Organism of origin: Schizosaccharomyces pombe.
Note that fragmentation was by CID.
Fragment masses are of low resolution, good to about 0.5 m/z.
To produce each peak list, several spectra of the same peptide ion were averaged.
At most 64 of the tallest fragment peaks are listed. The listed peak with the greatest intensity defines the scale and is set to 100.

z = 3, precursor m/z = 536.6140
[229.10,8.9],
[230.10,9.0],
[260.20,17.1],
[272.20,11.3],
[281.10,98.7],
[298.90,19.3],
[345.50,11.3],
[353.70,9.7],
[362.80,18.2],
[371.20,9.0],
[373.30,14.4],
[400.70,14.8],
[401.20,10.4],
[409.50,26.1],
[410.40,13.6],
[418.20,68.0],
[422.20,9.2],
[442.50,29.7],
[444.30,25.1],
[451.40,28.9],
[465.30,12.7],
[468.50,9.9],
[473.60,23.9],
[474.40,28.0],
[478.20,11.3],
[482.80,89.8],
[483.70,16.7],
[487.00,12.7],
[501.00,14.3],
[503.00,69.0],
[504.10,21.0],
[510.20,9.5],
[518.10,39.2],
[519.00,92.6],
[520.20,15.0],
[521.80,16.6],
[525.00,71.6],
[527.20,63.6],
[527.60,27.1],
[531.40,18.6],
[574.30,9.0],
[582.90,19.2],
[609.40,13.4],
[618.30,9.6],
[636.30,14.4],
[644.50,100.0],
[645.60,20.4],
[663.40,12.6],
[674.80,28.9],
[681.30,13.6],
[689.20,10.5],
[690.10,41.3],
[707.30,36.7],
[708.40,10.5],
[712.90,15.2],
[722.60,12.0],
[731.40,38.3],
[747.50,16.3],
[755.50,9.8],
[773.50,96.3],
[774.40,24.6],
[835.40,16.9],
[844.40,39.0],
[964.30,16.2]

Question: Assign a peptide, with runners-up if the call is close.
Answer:
1. NDKYDAQELSAILK (99%)

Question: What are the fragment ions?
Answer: 644.50 -> y6 | 773.50 -> y7 | 482.80 -> b8++ | 418.20 -> b7++ | 690.10 -> y12++ | 731.40 -> b13++ | 707.30 -> b6 | 451.40 -> y8++ | 674.80 -> b12++ | 444.30 -> y4 | 774.40 -> y7 iso1 | 645.60 -> y6 iso1 | 582.90 -> b10++ | 531.40 -> y5 | 260.20 -> y2 | 835.40 -> b7 | 747.50 -> y13++ | 964.30 -> b8 | 636.30 -> b5 | 373.30 -> y3 | 487.00 -> y9++ | 708.40 -> b6 iso1 | 618.30 -> b11++ or b5-H2O | 230.10 -> b2

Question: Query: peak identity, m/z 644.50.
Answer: m/z 644.50 is y6: the last 6 residues (LSAILK), charge 1+.